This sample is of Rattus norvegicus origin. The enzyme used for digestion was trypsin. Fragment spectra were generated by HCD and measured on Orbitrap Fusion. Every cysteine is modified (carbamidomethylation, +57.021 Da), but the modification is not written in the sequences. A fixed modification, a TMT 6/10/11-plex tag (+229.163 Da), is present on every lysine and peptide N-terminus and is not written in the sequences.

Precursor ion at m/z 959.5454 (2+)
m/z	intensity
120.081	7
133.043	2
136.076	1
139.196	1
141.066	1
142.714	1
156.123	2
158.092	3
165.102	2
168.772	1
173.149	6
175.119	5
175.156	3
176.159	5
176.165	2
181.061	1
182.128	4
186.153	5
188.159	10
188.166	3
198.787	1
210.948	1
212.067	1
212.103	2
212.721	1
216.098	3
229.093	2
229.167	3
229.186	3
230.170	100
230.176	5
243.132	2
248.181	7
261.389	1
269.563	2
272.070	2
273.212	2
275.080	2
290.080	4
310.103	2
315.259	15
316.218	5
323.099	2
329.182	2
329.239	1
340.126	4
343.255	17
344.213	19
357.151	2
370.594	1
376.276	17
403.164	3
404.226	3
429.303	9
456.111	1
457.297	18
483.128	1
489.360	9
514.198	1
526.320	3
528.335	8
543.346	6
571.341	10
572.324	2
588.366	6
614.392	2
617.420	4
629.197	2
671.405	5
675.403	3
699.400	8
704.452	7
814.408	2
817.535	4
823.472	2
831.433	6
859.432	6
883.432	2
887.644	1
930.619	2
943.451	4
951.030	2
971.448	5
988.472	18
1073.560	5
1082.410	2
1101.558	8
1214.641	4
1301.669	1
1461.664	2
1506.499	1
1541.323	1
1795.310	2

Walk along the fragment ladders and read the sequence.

The precursor at m/z 959.5454, charge 2+, has a neutral mass of 1917.076 Da.

y ladder, read from the C-terminal end, beginning with water plus a proton (19.018):
y1 376.276: +357.258 = K(+229.16)
y2 489.360: +113.084 = L/I
y3 617.420: +128.060 = Q
y4 704.452: +87.032 = S
y5 817.535: +113.083 = L/I
y6 930.619: +113.084 = L/I
Delta (MH+ - last y): 987.46 = residues left unassigned

b ladder from the N-terminus, baseline proton = 1.007:
b1 343.255: +342.248 = L/I with the terminal +229.16
b2 457.297: +114.042 = N
b3 571.341: +114.044 = N
b4 699.400: +128.059 = Q
b5 859.432: +160.032 = C(+57.02)
b6 988.472: +129.040 = E
b7 1101.558: +113.086 = L/I
b8 1214.641: +113.083 = L/I
b9 1301.669: +87.028 = S
What is left from the last b ion to MH+ less water: 598.40 = residues left unassigned

Peptide matched to the spectrum: LNNQCELLSQLK, computed mass 1917.076 Da. The steps do not tell L from I, so the letters chosen there are not shown by the ladders.

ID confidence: 0.99
Assigned peaks:
- Imm-C(cam), 133.043
- tag ion, 230.170
- a1, 315.259
- int LSQ, 329.182
- b1, 343.255
- int NNQ, 357.151
- y1, 376.276
- int CEL, 403.164
- a2, 429.303
- b2, 457.297
- y2, 489.360
- a3, 543.346
- b3, 571.341
- y3, 617.420
- a4, 671.405
- b4, 699.400
- y4, 704.452
- y5, 817.535
- a5, 831.433
- b5, 859.432
- y6, 930.619
- precursor-NH3²⁺, 951.030
- b6-NH3, 971.448
- b6, 988.472
- a7, 1073.560
- b7, 1101.558
- b8, 1214.641
- b9, 1301.669